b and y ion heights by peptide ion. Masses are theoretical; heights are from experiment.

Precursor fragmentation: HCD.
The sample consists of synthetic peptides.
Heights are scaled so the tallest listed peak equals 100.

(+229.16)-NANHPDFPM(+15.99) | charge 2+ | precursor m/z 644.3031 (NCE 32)
	166.053 (int. 14) y1
	263.106 (int. 100) y2
	333.680 (int. 15) b4^2
	344.213 (int. 4) b1
	382.206 (int. 2) b5^2
	410.174 (int. 13) y3
	415.250 (int. 9) b2
	439.720 (int. 72) b6^2
	513.254 (int. 25) b7^2
	529.293 (int. 46) b3
	561.780 (int. 8) b8^2
	622.254 (int. 11) y5
	666.352 (int. 84) b4
	763.405 (int. 2) b5
	878.432 (int. 40) b6
	1025.500 (int. 19) b7

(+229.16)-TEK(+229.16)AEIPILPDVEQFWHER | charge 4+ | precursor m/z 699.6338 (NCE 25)
	304.162 (int. 4) y2
	441.220 (int. 8) y3
	451.717 (int. 4) y6^2
	509.303 (int. 8) b5^2
	565.773 (int. 8) y8^2
	565.845 (int. 33) b6^2
	627.300 (int. 12) y4
	670.913 (int. 62) b8^2
	671.812 (int. 50) y10^2
	727.455 (int. 100) b9^2
	774.368 (int. 12) y5
	831.458 (int. 4) b17^3
	833.495 (int. 25) b11^2
	883.029 (int. 8) b12^2
	902.427 (int. 12) y6
	947.551 (int. 8) b13^2
	1011.580 (int. 4) b14^2
	1031.469 (int. 12) y7
	1342.617 (int. 21) y10

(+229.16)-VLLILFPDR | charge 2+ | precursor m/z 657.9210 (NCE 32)
	175.119 (int. 100) y1
	329.239 (int. 58) b1
	387.199 (int. 16) y3
	442.323 (int. 38) b2
	534.267 (int. 14) y4
	555.407 (int. 46) b3
	647.351 (int. 21) y5
	668.491 (int. 57) b4
	760.435 (int. 26) y6
	781.575 (int. 68) b5
	873.519 (int. 31) y7
	928.643 (int. 42) b6
	986.603 (int. 62) y8
	1140.723 (int. 33) b8

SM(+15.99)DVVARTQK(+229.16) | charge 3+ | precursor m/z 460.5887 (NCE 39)
	235.075 (int. 9) b2
	350.102 (int. 9) b3
	376.276 (int. 8) y1
	381.245 (int. 5) y4^2
	416.764 (int. 20) y5^2
	466.298 (int. 62) y6^2
	504.334 (int. 5) y2
	515.832 (int. 45) y7^2
	573.346 (int. 100) y8^2
	605.382 (int. 10) y3
	646.863 (int. 2) y9^2

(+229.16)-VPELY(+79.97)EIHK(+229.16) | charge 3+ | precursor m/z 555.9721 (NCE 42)
	257.171 (int. 75) y2^2
	313.713 (int. 6) y3^2
	329.239 (int. 75) b1
	376.276 (int. 100) y1
	378.234 (int. 1) y4^2
	426.291 (int. 2) b2
	499.749 (int. 5) y5^2
	513.335 (int. 75) y2
	555.334 (int. 51) b3
	626.419 (int. 14) y3
	668.418 (int. 41) b4
	669.339 (int. 3) y8^2
	755.461 (int. 6) y4
	911.448 (int. 11) b5
	998.491 (int. 2) y5
	1040.490 (int. 13) b6
	1153.574 (int. 2) b7

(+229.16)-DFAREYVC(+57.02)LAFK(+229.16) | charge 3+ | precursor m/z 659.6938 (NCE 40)
	345.197 (int. 22) b1
	360.206 (int. 11) b4^2
	376.276 (int. 100) y1
	424.727 (int. 12) b5^2
	492.266 (int. 31) b2
	506.258 (int. 10) b6^2
	523.344 (int. 60) y2
	555.793 (int. 8) b7^2
	563.303 (int. 15) b3
	594.381 (int. 52) y3
	635.808 (int. 41) b8^2
	692.350 (int. 24) b9^2
	707.465 (int. 23) y4
	727.869 (int. 21) b10^2
	816.942 (int. 25) y11^2
	867.496 (int. 33) y5
	966.564 (int. 9) y6
	1011.510 (int. 8) b6
	1110.578 (int. 9) b7
	1129.628 (int. 10) y7